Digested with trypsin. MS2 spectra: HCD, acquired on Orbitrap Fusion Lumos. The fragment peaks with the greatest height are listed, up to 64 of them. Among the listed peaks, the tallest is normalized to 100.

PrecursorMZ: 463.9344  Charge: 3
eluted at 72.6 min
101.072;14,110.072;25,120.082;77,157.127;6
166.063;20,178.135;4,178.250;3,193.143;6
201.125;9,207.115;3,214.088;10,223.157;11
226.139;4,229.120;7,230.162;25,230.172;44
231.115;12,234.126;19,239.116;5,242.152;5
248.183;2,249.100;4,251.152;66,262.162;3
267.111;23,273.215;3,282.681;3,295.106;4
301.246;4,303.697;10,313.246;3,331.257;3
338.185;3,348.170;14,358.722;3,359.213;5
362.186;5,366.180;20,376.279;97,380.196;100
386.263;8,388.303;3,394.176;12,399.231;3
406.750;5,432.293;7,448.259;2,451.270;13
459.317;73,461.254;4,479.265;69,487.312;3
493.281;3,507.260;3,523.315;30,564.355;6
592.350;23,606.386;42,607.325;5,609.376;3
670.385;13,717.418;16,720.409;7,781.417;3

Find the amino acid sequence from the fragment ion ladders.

The precursor at m/z 463.9344, charge 3+, has a neutral mass of 1388.781 Da.

y-ion ladder, read starting at the C-terminus, from H2O plus a proton (19.018):
y1 376.279: +357.261 = K(+229.16)
y2 523.315: +147.036 = M(+15.99)
y3 670.385: +147.070 = F
What is left from the last y ion to MH+: 719.40 = a gap, left open

The b series goes from the N-terminus, and its starting value is a proton (1.007):
b2 251.152: +250.145 = possibly H + L/I
b3 380.196: +129.044 = E
b4 479.265: +99.069 = V
b5 592.350: +113.085 = L/I
b6 720.409: +128.059 = Q
Remaining mass between the last b ion and MH+ - H2O: 651.37 = a gap, left open

What the steps support is [250.145 Da]EVLQFM(+15.99)K(+229.16); they leave the rest open. Read L as L or I.

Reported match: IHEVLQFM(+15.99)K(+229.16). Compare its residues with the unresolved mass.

250.145 Da is IH, whose residues add up to 250.143.
Calculated mass 1388.769 Da; observed 1388.781 Da.

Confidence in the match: firm, 99%
Identified fragments: 380.20: b3, 376.28: y1, 120.08: Imm-F, 459.32: y2-CH4SO, 479.27: b4, 251.15: b2, 230.17: tag ion, 606.39: y3-CH4SO, 523.32: y2, 110.07: Imm-H, 230.16: y2-CH4SO^2, 592.35: b5, 267.11: HE internal, 366.18: HEV internal, 348.17: HEV-H2O internal, 101.07: Imm-Q, 670.39: y3, 451.27: a4, 223.16: a2, 201.13: EV-CO internal, 720.41: b6, 229.12: EV internal, 564.36: a5, 239.12: HE-CO internal, 362.19: b3-H2O, 242.15: LQ internal, 461.25: b4-H2O, 249.10: HE-H2O internal, 262.16: y2^2, 781.42: y4-NH3